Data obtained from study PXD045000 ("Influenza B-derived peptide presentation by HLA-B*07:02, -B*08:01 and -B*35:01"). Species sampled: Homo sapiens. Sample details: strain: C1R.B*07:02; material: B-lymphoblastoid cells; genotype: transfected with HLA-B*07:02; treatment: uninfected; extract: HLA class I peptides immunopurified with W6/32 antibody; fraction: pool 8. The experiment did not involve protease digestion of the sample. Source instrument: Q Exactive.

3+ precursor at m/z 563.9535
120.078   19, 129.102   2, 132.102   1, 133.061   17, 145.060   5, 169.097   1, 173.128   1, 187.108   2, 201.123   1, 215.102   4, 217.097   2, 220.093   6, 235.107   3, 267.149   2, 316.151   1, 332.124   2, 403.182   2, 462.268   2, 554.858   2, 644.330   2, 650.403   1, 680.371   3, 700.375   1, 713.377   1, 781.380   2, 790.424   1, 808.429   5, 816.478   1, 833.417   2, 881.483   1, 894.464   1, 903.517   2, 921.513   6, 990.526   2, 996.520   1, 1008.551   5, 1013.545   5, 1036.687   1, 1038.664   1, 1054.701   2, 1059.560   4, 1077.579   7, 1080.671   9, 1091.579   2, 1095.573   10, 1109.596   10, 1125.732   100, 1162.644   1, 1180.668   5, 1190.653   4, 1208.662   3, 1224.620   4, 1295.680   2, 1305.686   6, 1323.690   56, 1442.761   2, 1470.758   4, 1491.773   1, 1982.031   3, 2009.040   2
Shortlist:
1. VDSKLHQLSSIDFSGG (almost certain, 99%)
Theoretical neutral mass: 1688.8370 Da | Precursor error: +1.0 ppm | Share of listed intensity explained: 39% | Bond coverage: 10 of 15 | Protein: Low-density lipoprotein receptor-related protein 8 (LRP8, Q14114) | Position in protein: 601-616 | Species: Homo sapiens
Peak annotations:
133.06  y2
220.09  y3
215.10  b2
680.37  b6
808.43  b7
921.51  b8
1008.55  b9
1095.57  b10
1208.66  b11
1323.69  b12
1470.76  b13
790.42  b7-H2O
1190.65  b11-H2O
1305.69  b12-H2O
187.11  a2
1180.67  a11
1442.76  a13
316.15  int SID
403.18  int SSID